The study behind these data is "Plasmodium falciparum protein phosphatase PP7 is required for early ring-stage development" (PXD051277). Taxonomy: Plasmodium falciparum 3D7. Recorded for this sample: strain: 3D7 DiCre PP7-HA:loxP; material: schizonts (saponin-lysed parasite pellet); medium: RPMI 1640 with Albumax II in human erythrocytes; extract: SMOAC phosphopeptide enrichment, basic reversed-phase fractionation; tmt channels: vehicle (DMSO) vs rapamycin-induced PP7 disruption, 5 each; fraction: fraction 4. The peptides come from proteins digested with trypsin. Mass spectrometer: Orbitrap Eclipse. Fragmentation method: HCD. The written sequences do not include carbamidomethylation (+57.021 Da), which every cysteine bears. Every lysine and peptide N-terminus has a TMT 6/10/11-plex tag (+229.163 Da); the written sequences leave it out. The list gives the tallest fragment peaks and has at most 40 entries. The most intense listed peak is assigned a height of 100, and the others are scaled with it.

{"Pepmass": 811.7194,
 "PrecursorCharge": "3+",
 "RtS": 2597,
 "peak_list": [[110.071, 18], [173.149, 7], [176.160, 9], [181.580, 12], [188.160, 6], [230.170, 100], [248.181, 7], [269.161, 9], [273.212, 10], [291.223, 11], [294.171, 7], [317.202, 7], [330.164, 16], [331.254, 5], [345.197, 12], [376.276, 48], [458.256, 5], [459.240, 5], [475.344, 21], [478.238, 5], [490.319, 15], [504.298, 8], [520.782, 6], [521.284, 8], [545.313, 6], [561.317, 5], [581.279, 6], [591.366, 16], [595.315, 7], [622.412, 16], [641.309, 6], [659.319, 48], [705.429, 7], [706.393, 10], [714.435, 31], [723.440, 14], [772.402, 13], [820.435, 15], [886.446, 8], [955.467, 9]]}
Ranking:
1. NNHLNNS[+79.9663]NNNDNHFVK (fairly high)
Molecular formula: C93[13C]8H156N31[15N]2O35P; Precursor mass error: -1.0 ppm; Bond coverage: 5 of 15; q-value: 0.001; Observed mass: 2432.136 Da
Fragment ions:
110.071	immonium H
230.170	intact tag
376.276	y1
458.256	b2
475.344	y2
595.315	b3
622.412	y3